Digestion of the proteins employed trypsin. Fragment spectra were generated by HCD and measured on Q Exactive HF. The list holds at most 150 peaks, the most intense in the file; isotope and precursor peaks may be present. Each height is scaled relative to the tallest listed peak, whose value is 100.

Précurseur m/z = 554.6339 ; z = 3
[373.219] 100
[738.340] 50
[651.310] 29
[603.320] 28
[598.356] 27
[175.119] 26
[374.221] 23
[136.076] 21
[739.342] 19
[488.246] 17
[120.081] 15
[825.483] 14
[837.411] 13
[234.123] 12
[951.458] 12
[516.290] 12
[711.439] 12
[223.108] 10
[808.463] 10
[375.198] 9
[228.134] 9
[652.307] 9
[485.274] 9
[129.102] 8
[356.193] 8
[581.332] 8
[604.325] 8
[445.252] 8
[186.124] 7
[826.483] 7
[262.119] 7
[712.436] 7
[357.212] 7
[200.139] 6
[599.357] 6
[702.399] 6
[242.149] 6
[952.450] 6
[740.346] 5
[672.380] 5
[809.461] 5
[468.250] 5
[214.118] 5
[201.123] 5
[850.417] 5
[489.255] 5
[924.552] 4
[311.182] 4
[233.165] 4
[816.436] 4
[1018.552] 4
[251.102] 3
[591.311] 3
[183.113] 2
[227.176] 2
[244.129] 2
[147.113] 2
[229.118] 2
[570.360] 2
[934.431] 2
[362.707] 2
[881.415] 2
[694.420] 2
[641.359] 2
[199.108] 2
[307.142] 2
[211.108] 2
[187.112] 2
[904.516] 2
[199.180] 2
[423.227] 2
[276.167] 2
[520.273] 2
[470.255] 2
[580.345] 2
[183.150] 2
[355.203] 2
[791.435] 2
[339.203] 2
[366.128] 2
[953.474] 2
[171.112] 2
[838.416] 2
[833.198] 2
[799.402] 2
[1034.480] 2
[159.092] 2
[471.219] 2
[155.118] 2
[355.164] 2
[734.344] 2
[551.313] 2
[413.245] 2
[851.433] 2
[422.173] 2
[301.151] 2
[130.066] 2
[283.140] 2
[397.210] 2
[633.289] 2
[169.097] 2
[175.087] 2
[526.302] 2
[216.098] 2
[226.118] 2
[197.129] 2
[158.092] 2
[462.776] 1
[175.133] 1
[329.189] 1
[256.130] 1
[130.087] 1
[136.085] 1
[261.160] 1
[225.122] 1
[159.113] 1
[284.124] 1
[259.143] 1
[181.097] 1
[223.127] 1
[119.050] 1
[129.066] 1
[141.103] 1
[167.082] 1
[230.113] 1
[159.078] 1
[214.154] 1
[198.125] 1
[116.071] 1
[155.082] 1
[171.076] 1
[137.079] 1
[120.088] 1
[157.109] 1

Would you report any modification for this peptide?
None to report.

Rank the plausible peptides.
KDIQLLNVSYDPTR
Estimated confidence: 99%

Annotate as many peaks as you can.
175.119 y1, 276.167 y2, 373.219 y3, 187.112 y3++, 488.246 y4, 651.310 y5, 738.340 y6, 837.411 y7, 951.458 y8, 244.129 b2, 357.212 b3, 485.274 b4, 598.356 b5, 711.439 b6, 825.483 b7, 413.245 b7++, 924.552 b8, 462.776 b8++, 157.109 y1-H2O, 158.092 y1-NH3, 259.143 y2-NH3, 356.193 y3-NH3, 471.219 y4-NH3, 934.431 y8-NH3, 226.118 b2-H2O, 339.203 b3-H2O, 468.250 b4-NH3, 580.345 b5-H2O, 581.332 b5-NH3, 694.420 b6-NH3, 808.463 b7-NH3, 570.360 a5, 171.112 PT-CO internal, 181.097 PT-H2O internal, 186.124 NV-CO internal, 199.108 PT internal, 199.180 LL-CO internal, 200.139 LN-CO internal, 201.123 DI-CO internal, 214.118 NV internal, 214.154 IQ-CO internal, 223.108 SY-CO internal, 227.176 LL internal, 228.134 LN internal, 229.118 DI internal, 242.149 IQ internal, 251.102 SY internal, 283.140 NVS-H2O internal, 301.151 NVS internal, 366.128 SYD internal, 136.076 imm. Y, 137.079 imm. Y iso1, 374.221 y3 iso1, 599.357 b5 iso1, 652.307 y5 iso1, 712.436 b6 iso1, 739.342 y6 iso1, 740.346 y6 iso2, 809.461 b7-NH3 iso1, 826.483 b7 iso1, 838.416 y7 iso1

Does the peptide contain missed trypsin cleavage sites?
Uncut after K1; total 1.

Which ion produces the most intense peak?
At m/z 373.219: y3, corresponding to the last 3 residues (PTR), charge 1+.